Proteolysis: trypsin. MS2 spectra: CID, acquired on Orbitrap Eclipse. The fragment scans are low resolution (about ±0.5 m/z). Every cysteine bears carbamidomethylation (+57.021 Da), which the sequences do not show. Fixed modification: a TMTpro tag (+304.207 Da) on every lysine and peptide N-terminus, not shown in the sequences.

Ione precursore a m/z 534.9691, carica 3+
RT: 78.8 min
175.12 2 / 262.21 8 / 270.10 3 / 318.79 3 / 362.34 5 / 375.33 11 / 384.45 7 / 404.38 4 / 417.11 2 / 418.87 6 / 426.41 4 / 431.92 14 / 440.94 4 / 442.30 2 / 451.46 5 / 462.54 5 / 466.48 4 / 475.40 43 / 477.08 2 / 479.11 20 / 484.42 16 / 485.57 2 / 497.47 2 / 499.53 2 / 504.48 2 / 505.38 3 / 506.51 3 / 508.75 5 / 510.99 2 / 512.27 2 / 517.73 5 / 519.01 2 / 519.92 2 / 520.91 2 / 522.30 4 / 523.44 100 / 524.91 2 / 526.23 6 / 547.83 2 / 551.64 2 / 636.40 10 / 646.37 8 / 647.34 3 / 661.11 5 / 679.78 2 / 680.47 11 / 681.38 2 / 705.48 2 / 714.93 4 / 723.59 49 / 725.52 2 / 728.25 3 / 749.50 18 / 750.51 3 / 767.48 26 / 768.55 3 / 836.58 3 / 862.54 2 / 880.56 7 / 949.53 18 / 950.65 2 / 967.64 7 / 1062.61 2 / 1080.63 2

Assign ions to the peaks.
  262.21 y4^2
  318.79 y5^2
  362.34 y6^2
  404.38 b1
  418.87 y7^2
  426.41 y3
  431.92 b5-H2O^2
  440.94 b5^2
  462.54 y8^2
  475.40 b6-H2O^2
  484.42 b6^2
  523.44 y4
  636.40 y5
  680.47 b3
  681.38 b3 isotope
  705.48 y6-H2O
  714.93 b10^2
  723.59 y6
  749.50 b4-H2O
  750.51 b4-H2O isotope
  767.48 b4
  768.55 b4 isotope
  836.58 y7
  880.56 b5
  949.53 b6-H2O
  950.65 b6-H2O isotope
  967.64 b6
  1080.63 b7

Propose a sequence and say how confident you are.
VEFSISLPNHR (high, 99%)

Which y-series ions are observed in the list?
y3, y4, y5, y6, y7 and y8.

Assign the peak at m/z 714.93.
m/z 714.93 is identified as b10^2, representing the first 10 residues (VEFSISLPNH), charge 2+.